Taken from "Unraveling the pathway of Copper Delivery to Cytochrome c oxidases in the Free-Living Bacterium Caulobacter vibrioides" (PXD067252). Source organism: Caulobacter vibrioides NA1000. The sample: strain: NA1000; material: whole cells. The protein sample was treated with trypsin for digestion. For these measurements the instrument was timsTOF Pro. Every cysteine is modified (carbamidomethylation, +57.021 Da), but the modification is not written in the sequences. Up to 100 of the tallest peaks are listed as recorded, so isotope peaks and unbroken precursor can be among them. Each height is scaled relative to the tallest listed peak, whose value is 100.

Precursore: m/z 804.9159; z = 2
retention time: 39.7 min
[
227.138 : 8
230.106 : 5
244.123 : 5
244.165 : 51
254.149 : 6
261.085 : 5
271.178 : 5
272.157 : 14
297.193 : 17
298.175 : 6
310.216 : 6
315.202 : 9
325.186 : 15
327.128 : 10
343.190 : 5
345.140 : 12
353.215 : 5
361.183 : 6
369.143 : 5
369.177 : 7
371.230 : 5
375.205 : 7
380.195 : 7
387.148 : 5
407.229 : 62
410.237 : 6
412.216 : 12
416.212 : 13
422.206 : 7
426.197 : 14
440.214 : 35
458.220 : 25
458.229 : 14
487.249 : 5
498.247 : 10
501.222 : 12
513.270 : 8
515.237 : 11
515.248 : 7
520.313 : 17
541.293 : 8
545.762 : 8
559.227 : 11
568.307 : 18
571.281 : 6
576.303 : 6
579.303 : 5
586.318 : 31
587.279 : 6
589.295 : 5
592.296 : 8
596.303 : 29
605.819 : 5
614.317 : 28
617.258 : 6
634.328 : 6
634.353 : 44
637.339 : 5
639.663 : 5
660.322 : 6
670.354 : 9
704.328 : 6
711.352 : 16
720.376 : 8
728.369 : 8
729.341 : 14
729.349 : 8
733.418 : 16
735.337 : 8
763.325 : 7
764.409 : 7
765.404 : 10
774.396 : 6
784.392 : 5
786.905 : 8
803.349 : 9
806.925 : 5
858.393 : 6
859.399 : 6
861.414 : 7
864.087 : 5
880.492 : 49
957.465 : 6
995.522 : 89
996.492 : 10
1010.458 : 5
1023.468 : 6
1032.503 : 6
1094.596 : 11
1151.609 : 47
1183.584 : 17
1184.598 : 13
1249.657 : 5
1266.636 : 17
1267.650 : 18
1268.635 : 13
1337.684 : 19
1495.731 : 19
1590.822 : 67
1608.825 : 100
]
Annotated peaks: 244.17 y2 +PK, 407.23 y3 +Y, 520.31 y4 +I, 634.35 y5 +N, 733.42 y6 +V, 880.49 y7 +F, 995.52 y8 +D, 1094.60 y9 +V, 1151.61 y10 +G, 576.30 y10++, 1266.64 y11 +D, 1337.68 y12 +A, 1495.73 y14 +GT, 272.16 b3 +LGT, 458.23 b5 +AD, 515.25 b6 +G, 614.32 b7 +V, 729.34 b8 +D, 227.14 y2-NH3, 660.32 y12-H2O++, 711.35 y13-NH3++, 254.15 b3-H2O, 325.19 b4-H2O, 440.21 b5-H2O, 596.30 b7-H2O, 858.39 b9-H2O, 957.47 b10-H2O, 487.25 a6, 586.32 a7, 1608.83 precursor, 345.14 int(GTAD), 387.15 int(DGVD), 859.40 b9-H2O isotope, 1267.65 y11 isotope
Suggested sequence: LGTADGVDFVNIYPK [0.99]
Modifications: none; Chemical formula: C74H113N17O23; Bonds covered: 12 of 14; Residues whose order the peaks leave open: G2-T3, P14-K15